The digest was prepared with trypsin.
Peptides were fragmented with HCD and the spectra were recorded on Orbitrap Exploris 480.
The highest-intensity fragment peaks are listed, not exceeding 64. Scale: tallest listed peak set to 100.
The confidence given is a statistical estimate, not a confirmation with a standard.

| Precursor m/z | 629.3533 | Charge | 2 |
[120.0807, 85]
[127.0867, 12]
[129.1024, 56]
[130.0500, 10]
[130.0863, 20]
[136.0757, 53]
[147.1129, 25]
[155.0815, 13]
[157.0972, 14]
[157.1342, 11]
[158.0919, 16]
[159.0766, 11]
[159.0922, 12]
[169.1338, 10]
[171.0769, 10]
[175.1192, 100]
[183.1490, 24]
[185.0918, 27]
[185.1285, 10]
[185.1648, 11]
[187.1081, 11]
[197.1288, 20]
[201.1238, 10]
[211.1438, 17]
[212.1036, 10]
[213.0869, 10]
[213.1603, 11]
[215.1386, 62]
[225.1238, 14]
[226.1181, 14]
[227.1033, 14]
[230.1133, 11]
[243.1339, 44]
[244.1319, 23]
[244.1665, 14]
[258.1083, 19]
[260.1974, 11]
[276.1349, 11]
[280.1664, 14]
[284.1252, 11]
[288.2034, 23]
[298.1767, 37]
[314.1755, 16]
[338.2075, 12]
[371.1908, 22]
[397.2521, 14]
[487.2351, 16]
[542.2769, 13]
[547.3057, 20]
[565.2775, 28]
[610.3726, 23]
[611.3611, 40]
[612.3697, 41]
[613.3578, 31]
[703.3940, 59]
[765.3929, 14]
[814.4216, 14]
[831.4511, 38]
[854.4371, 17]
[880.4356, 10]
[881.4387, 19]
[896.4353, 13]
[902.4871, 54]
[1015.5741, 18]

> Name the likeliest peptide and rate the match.
ELLAQGVMIQR
Confidence: 99%

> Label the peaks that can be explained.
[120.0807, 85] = unknown
[127.0867, 12] = unknown
[129.1024, 56] = unknown
[130.0500, 10] = unknown
[130.0863, 20] = unknown
[136.0757, 53] = unknown
[147.1129, 25] = unknown
[155.0815, 13] = unknown
[157.0972, 14] = unknown
[157.1342, 11] = unknown
[158.0919, 16] = y1-NH3
[159.0766, 11] = unknown
[159.0922, 12] = unknown
[169.1338, 10] = unknown
[171.0769, 10] = unknown
[175.1192, 100] = y1
[183.1490, 24] = unknown
[185.0918, 27] = unknown
[185.1285, 10] = unknown
[185.1648, 11] = unknown
[187.1081, 11] = unknown
[197.1288, 20] = unknown
[201.1238, 10] = unknown
[211.1438, 17] = unknown
[212.1036, 10] = unknown
[213.0869, 10] = unknown
[213.1603, 11] = unknown
[215.1386, 62] = a2
[225.1238, 14] = b2-H2O
[226.1181, 14] = unknown
[227.1033, 14] = unknown
[230.1133, 11] = unknown
[243.1339, 44] = b2
[244.1319, 23] = unknown
[244.1665, 14] = unknown
[258.1083, 19] = unknown
[260.1974, 11] = unknown
[276.1349, 11] = unknown
[280.1664, 14] = unknown
[284.1252, 11] = unknown
[288.2034, 23] = unknown
[298.1767, 37] = unknown
[314.1755, 16] = unknown
[338.2075, 12] = b3-H2O
[371.1908, 22] = unknown
[397.2521, 14] = unknown
[487.2351, 16] = unknown
[542.2769, 13] = unknown
[547.3057, 20] = y4
[565.2775, 28] = unknown
[610.3726, 23] = unknown
[611.3611, 40] = unknown
[612.3697, 41] = unknown
[613.3578, 31] = unknown
[703.3940, 59] = y6
[765.3929, 14] = unknown
[814.4216, 14] = y7-NH3
[831.4511, 38] = y7
[854.4371, 17] = unknown
[880.4356, 10] = unknown
[881.4387, 19] = unknown
[896.4353, 13] = unknown
[902.4871, 54] = y8
[1015.5741, 18] = y9